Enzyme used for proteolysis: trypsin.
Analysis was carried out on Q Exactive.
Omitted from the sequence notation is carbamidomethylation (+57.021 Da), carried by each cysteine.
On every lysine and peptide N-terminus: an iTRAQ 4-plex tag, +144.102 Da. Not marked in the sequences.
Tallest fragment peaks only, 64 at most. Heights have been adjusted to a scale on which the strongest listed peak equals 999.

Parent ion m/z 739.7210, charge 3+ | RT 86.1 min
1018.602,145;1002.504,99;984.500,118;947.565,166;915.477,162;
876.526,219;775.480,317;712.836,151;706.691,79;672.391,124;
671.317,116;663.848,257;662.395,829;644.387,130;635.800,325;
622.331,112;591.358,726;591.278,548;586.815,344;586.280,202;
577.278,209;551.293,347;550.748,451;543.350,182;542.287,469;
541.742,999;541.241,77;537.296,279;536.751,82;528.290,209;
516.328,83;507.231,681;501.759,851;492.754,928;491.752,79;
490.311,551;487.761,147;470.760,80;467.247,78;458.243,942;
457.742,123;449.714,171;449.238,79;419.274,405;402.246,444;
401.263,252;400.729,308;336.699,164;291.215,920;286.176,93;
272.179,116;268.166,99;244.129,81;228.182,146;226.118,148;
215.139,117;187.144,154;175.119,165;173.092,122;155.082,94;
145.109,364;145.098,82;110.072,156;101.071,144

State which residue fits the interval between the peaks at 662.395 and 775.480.
The gap equals 113.085 and corresponds to leucine or isoleucine (L/I), which has a residue mass of 113.084.

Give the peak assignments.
{"b7-H2O(2+)": 541.742, "b6-H3PO4(2+)": 458.243, "y1": 291.215, "b7-H3PO4(2+)": 501.759, "y5": 662.395, "y4": 591.358, "b6(2+)": 507.231, "y3": 490.311, "b8-H2O(2+)": 591.278, "b7(2+)": 550.748, "y2-NH3": 402.246, "y2": 419.274, "whole tag": 145.109, "b8-H3PO4(2+)": 551.293, "b9-H3PO4(2+)": 586.815, "b9(2+)": 635.800, "y6": 775.480, "b5-H3PO4(2+)": 400.729, "y2-H2O": 401.263, "y7": 876.526, "b3-H3PO4": 543.350, "b5(2+)": 449.714, "y8": 947.565, "b4-H3PO4(2+)": 336.699, "b6-H3PO4": 915.477, "int TL-CO": 187.144, "b11-H2O(2+)": 712.836, "int AAT-H2O": 226.118, "y9": 1018.602, "Imm-Q": 101.071, "y5-H2O": 644.387, "b4-H3PO4": 672.391, "int AT": 173.092, "int TL": 215.139, "b3-H3PO4(2+)": 272.179, "b10(2+)": 671.317, "b10-H3PO4(2+)": 622.331, "b7-H3PO4": 1002.504, "int ATL-H2O": 268.166, "int AT-H2O": 155.082, "int ATL": 286.176, "int AT-CO": 145.098, "int AAT": 244.129}

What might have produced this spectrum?
1. KGS(ph)EQDSVAATLATAQK (confident, 99%)

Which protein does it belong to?
Coiled-coil and C2 domain-containing protein 1B (Cc2d1b, Q8BRN9), residues 453 to 469.

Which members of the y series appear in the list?
y1, y2, y3, y4, y5, y6, y7, y8 and y9.

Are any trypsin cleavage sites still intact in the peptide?
The chain stayed uncut after K1, which makes 1.

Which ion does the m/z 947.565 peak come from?
The ion observed at m/z 947.565 is y8. It represents the last 8 residues (ATLATAQK), charge 1+.